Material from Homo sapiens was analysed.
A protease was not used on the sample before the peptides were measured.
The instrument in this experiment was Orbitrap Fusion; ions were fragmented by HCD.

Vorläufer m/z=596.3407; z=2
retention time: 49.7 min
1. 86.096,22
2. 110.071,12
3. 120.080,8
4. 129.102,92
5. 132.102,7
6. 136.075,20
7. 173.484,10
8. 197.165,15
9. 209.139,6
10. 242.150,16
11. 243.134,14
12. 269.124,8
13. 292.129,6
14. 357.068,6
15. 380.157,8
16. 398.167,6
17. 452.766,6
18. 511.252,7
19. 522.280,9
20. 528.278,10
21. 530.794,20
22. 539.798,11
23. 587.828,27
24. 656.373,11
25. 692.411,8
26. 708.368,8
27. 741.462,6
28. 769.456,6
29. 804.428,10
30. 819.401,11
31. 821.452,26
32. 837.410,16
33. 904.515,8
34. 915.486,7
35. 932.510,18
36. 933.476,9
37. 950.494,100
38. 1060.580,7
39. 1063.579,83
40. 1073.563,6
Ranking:
1. KLEERIYQI	very strong
Chemical formula: C54H90N14O16 | Explained intensity: 62% | Bonds covered: 7 of 8 | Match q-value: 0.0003 | Source protein: Synaptonemal complex central element protein 2 (SYCE2, Q6PIF2) | Species: Homo sapiens | Residues whose order the peaks leave open: Y7-Q8
Peak identities: 132.102 y1 | 692.411 y5 | 821.452 y6 | 950.494 y7 | 1063.579 y8 | 656.373 b5 | 769.456 b6 | 1060.580 b8 | 530.794 b8++ | 242.150 y2-H2O | 243.134 y2-NH3 | 804.428 y6-NH3 | 933.476 y7-NH3 | 915.486 b7-NH3 | 522.280 b8-NH3++ | 741.462 a6 | 587.828 p-NH3++ | 292.129 int YQ | 528.278 int LEER | 86.096 immonium L/I | 136.075 immonium Y